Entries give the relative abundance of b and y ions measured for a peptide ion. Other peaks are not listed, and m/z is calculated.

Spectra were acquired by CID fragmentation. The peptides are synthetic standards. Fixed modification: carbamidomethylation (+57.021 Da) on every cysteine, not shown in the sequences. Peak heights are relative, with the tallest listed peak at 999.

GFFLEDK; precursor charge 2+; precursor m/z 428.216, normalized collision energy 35
147.113 ... 20 = y1
205.097 ... 260 = b2
262.140 ... 30 = y2
326.171 ... 100 = y5^2
352.166 ... 110 = b3
391.182 ... 90 = y3
399.705 ... 60 = y6^2
465.250 ... 40 = b4
504.266 ... 190 = y4
594.292 ... 30 = b5
651.335 ... 999 = y5
709.319 ... 40 = b6

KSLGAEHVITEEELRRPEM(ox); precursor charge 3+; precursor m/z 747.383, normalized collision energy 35
293.663 ... 10 = b6^2
329.218 ... 10 = b3
392.149 ... 30 = y3
409.221 ... 60 = y6^2
457.277 ... 10 = b5
473.742 ... 40 = y7^2
538.264 ... 90 = y8^2
548.250 ... 20 = y4
583.314 ... 20 = b11^2
586.320 ... 30 = b6
647.836 ... 20 = b12^2
653.309 ... 20 = y10^2
709.851 ... 90 = y11^2
712.357 ... 40 = b13^2
723.378 ... 40 = b7
759.385 ... 60 = y12^2
817.435 ... 20 = y6
822.447 ... 20 = b8
827.914 ... 250 = y13^2
846.949 ... 30 = b15^2
892.436 ... 190 = y14^2
925.000 ... 220 = b16^2
927.954 ... 150 = y15^2
935.531 ... 10 = b9
956.465 ... 659 = y16^2
1013.007 ... 589 = y17^2
1038.048 ... 20 = b18^2
1056.523 ... 999 = y18^2
1165.621 ... 20 = b11
1294.664 ... 10 = b12
1423.706 ... 10 = b13

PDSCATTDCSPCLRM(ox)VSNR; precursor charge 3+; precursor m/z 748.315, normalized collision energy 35
213.087 ... 24 = b2
300.119 ... 84 = b3
376.194 ... 12 = y3
460.150 ... 60 = b4
475.262 ... 24 = y4
526.260 ... 24 = y8^2
531.187 ... 72 = b5
574.787 ... 180 = y9^2
618.303 ... 120 = y10^2
622.298 ... 24 = y5
632.234 ... 48 = b6
698.318 ... 686 = y11^2
733.282 ... 120 = b7
755.832 ... 72 = y12^2
806.355 ... 590 = y13^2
811.324 ... 24 = b14^2
848.309 ... 241 = b8
856.879 ... 999 = y14^2
892.398 ... 734 = y15^2
934.376 ... 12 = b16^2
972.413 ... 205 = y16^2
1008.340 ... 48 = b9
1015.929 ... 999 = y17^2
1034.913 ... 24 = b18^2
1073.443 ... 373 = y18^2
1095.372 ... 24 = b10

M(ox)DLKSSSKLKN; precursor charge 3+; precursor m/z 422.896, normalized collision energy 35
133.061 ... 230 = y1
263.070 ... 384 = b2
295.187 ... 154 = y5^2
338.703 ... 154 = y6^2
339.660 ... 230 = b6^2
374.240 ... 692 = y3
376.154 ... 461 = b3
382.219 ... 692 = y7^2
446.267 ... 615 = y8^2
447.223 ... 77 = b8^2
502.335 ... 999 = y4
503.766 ... 692 = b9^2
504.249 ... 77 = b4
560.322 ... 845 = y10^2
567.813 ... 845 = b10^2
589.367 ... 154 = y5
763.431 ... 154 = y7

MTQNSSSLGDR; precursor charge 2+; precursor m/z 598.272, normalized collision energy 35
175.119 ... 65 = y1
233.095 ... 130 = b2
290.146 ... 65 = y2
347.167 ... 608 = y3
361.154 ... 87 = b3
460.251 ... 348 = y4
475.197 ... 239 = b4
482.228 ... 869 = y9^2
532.752 ... 630 = y10^2
547.283 ... 825 = y5
562.229 ... 282 = b5
634.315 ... 695 = y6
649.261 ... 87 = b6
721.348 ... 652 = y7
736.293 ... 65 = b7
835.390 ... 999 = y8
849.377 ... 152 = b8
963.449 ... 521 = y9
1021.425 ... 174 = b10
1064.497 ... 130 = y10

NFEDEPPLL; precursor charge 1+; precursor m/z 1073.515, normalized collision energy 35
342.239 ... 50 = y3
391.161 ... 10 = b3
439.292 ... 999 = y4
506.188 ... 10 = b4
568.334 ... 10 = y5
635.231 ... 20 = b5
683.361 ... 20 = y6
732.284 ... 40 = b6
812.404 ... 20 = y7
829.336 ... 30 = b7
942.420 ... 380 = b8
959.472 ... 30 = y8

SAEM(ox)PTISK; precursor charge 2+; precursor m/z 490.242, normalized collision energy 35
147.113 ... 20 = y1
159.076 ... 140 = b2
234.145 ... 240 = y2
273.168 ... 20 = y5^2
288.119 ... 120 = b3
347.229 ... 90 = y3
411.207 ... 959 = y7^2
435.154 ... 390 = b4
446.726 ... 150 = y8^2
448.277 ... 30 = y4
545.329 ... 999 = y5
633.255 ... 30 = b6
692.365 ... 480 = y6
746.339 ... 150 = b7
821.407 ... 500 = y7
833.371 ... 50 = b8

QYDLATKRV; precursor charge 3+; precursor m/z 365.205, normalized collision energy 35
252.169 ... 111 = y4^2
274.187 ... 20 = y2
287.687 ... 565 = y5^2
292.129 ... 10 = b2
344.229 ... 999 = y6^2
401.743 ... 394 = y7^2
402.282 ... 192 = y3
407.156 ... 20 = b3
483.274 ... 81 = y8^2
488.764 ... 202 = b8^2
503.330 ... 182 = y4
574.367 ... 30 = y5

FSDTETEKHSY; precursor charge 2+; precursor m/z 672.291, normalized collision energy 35
235.108 ... 60 = b2
269.113 ... 160 = y2
332.158 ... 80 = y5^2
350.135 ... 70 = b3
406.172 ... 190 = y3
447.204 ... 20 = y7^2
451.182 ... 70 = b4
497.727 ... 280 = y8^2
534.267 ... 230 = y4
538.238 ... 140 = b9^2
555.241 ... 360 = y9^2
580.225 ... 70 = b5
581.754 ... 909 = b10^2
598.757 ... 210 = y10^2
663.310 ... 999 = y5
681.273 ... 20 = b6
764.357 ... 320 = y6
810.315 ... 80 = b7
893.400 ... 140 = y7
938.410 ... 40 = b8
994.448 ... 190 = y8
1075.469 ... 20 = b9
1109.475 ... 100 = y9
1196.507 ... 30 = y10

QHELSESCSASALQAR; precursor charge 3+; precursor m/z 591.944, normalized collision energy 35
246.156 ... 138 = y2
323.188 ... 52 = y6^2
374.215 ... 396 = y3
402.222 ... 52 = y8^2
406.183 ... 69 = b7^2
482.237 ... 103 = y9^2
486.198 ... 103 = b8^2
487.299 ... 964 = y4
508.251 ... 52 = b4
525.753 ... 86 = y10^2
529.714 ... 155 = b9^2
558.336 ... 413 = y5
565.233 ... 448 = b10^2
608.749 ... 310 = b11^2
633.791 ... 17 = y12^2
644.267 ... 586 = b12^2
645.368 ... 999 = y6
700.809 ... 517 = b13^2
716.405 ... 224 = y7
724.326 ... 52 = b6
764.838 ... 465 = b14^2
800.357 ... 190 = b15^2
803.437 ... 224 = y8
811.358 ... 103 = b7
823.384 ... 52 = y15^2
963.468 ... 17 = y9
971.389 ... 34 = b8
1129.458 ... 34 = b10

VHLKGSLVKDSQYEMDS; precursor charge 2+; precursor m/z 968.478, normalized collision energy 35
350.219 ... 100 = b3
478.314 ... 30 = b4
535.335 ... 20 = b5
539.324 ... 20 = b10^2
622.367 ... 40 = b6
644.223 ... 30 = y5
646.870 ... 20 = b12^2
728.401 ... 100 = b13^2
735.451 ... 100 = b7
772.282 ... 10 = y6
792.923 ... 310 = b14^2
834.520 ... 310 = b8
850.414 ... 130 = y15^2
858.443 ... 240 = b15^2
859.314 ... 190 = y7
915.956 ... 999 = b16^2
918.943 ... 70 = y16^2
1077.641 ... 150 = b10
1102.436 ... 170 = y9
1164.674 ... 40 = b11
1201.504 ... 100 = y10
1292.732 ... 120 = b12
1314.588 ... 30 = y11
1401.620 ... 40 = y12
1455.795 ... 60 = b13
1458.642 ... 180 = y13
1584.838 ... 20 = b14
1586.737 ... 80 = y14
1699.821 ... 60 = y15

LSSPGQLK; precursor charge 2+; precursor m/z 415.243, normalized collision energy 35
201.123 ... 448 = b2
271.668 ... 69 = y5^2
288.155 ... 34 = b3
315.184 ... 344 = y6^2
388.255 ... 34 = y3
445.277 ... 34 = y4
542.330 ... 448 = y5
629.362 ... 999 = y6
716.394 ... 172 = y7

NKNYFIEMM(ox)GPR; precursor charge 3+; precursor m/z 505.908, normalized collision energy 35
165.100 ... 42 = y3^2
175.119 ... 42 = y1
238.618 ... 64 = y4^2
243.145 ... 85 = b2
272.172 ... 128 = y2
304.138 ... 234 = y5^2
329.193 ... 723 = y3
334.164 ... 255 = b5^2
368.659 ... 361 = y6^2
390.706 ... 489 = b6^2
425.202 ... 319 = y7^2
455.227 ... 468 = b7^2
476.229 ... 531 = y4
498.736 ... 64 = y8^2
520.251 ... 298 = b4
580.267 ... 64 = y9^2
594.265 ... 893 = b9^2
607.269 ... 744 = y5
622.776 ... 255 = b10^2
637.289 ... 85 = y10^2
667.320 ... 786 = b5
671.302 ... 42 = b11^2
701.336 ... 21 = y11^2
736.312 ... 999 = y6
780.404 ... 340 = b6
849.396 ... 191 = y7
909.446 ... 170 = b7

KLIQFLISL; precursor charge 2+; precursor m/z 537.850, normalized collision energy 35
219.134 ... 460 = y2
242.186 ... 10 = b2
332.218 ... 100 = y3
355.270 ... 90 = b3
372.244 ... 20 = b6^2
428.786 ... 60 = b7^2
445.302 ... 70 = y4
472.302 ... 220 = b8^2
483.329 ... 120 = b4
592.370 ... 110 = y5
630.397 ... 110 = b5
720.429 ... 80 = y6
743.481 ... 230 = b6
833.513 ... 20 = y7
856.565 ... 999 = b7
943.598 ... 170 = b8